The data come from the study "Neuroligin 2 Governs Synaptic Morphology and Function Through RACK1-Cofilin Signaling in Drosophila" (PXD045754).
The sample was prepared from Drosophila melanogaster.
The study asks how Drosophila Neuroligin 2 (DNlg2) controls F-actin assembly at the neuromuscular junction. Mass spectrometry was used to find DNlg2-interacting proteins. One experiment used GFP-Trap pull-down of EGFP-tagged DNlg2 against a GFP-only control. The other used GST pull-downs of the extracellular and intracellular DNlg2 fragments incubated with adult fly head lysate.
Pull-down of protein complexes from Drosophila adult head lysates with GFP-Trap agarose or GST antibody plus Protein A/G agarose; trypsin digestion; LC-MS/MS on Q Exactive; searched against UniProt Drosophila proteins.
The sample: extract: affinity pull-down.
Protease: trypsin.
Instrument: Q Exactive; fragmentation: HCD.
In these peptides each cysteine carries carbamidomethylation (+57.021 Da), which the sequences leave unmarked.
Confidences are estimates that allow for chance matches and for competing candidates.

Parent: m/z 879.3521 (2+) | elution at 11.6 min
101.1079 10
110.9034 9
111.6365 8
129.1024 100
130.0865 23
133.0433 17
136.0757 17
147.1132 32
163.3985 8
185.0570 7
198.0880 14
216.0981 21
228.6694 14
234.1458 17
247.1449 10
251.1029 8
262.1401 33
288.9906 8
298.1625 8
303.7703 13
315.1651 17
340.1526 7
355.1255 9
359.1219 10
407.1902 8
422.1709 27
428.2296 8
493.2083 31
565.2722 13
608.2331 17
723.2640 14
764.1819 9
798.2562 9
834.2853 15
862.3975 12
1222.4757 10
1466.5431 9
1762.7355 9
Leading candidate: KYDENQEQDDACDK (0.99)
PTMs: only the fixed ones
Theoretical neutral mass: 1756.6846 Da
Mass error: +2.9 ppm
Matched intensity: 61%
Bonds covered: 9 of 13
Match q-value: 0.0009
Species: Drosophila melanogaster
Precursor neutral mass: 1756.690 Da
Residues the ladder does not order: K1-Y2, N5-Q8
Fragment ions:
ion	m/z
y1	147.1132
y2	262.1401
y3	422.1709
y4	493.2083
y5	608.2331
y6	723.2640
y10	1222.4757
y12	1466.5431
b3	407.1902
y1-18	129.1024
y1-17	130.0865
y7-17	834.2853
a1	101.1079
internal DEN	359.1219
imm C(cam)	133.0433
imm Y	136.0757